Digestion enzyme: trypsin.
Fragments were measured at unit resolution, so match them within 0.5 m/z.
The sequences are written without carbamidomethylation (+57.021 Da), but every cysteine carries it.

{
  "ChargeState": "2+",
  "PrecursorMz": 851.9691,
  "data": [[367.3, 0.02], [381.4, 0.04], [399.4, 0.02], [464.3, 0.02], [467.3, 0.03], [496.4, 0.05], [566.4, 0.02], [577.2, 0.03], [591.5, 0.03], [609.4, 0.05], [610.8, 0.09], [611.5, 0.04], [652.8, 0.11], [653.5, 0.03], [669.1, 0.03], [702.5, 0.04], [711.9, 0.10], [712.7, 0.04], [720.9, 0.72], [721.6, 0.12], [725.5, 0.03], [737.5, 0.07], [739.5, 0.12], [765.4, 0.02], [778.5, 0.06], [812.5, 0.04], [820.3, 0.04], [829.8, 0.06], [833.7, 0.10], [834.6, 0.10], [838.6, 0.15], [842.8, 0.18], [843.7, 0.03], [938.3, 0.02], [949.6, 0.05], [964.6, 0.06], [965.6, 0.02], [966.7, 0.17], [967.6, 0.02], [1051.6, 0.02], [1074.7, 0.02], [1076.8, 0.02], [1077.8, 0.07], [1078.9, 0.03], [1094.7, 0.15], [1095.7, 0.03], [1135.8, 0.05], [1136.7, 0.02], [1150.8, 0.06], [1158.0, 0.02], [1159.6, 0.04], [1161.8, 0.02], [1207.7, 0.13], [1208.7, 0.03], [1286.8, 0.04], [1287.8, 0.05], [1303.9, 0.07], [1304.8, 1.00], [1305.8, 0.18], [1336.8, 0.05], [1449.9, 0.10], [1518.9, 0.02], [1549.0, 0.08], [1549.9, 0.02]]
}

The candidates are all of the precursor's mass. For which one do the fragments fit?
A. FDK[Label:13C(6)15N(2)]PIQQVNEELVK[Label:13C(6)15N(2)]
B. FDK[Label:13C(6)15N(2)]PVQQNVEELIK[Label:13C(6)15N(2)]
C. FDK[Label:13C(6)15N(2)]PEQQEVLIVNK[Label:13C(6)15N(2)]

Answer: A, FDK[Label:13C(6)15N(2)]PIQQVNEELVK[Label:13C(6)15N(2)]. Matched b and y ions stand at 21 for A, 10 for B and 10 for C.

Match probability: 0.99
Fragment annotation: 367.3 is y3 | 739.5 is y6 | 838.6 is y7 | 966.7 is y8 | 1094.7 is y9 | 1304.8 is y11 | 652.8 is y11++ | 720.9 is y12++ | 399.4 is b3 | 609.4 is b5 | 737.5 is b6 | 964.6 is b8 | 1336.8 is b11 | 1449.9 is b12 | 1549.0 is b13 | 949.6 is y8-NH3 | 1076.8 is y9-H2O | 1286.8 is y11-H2O | 1287.8 is y11-NH3 | 381.4 is b3-H2O | 591.5 is b5-H2O | 1207.7 is y10 or b10 | 842.8 is precursor-H2O++ | 965.6 is b8 iso1 | 967.6 is y8 iso1 | 1095.7 is y9 iso1 | 1305.8 is y11 iso1 | 1549.9 is b13 iso1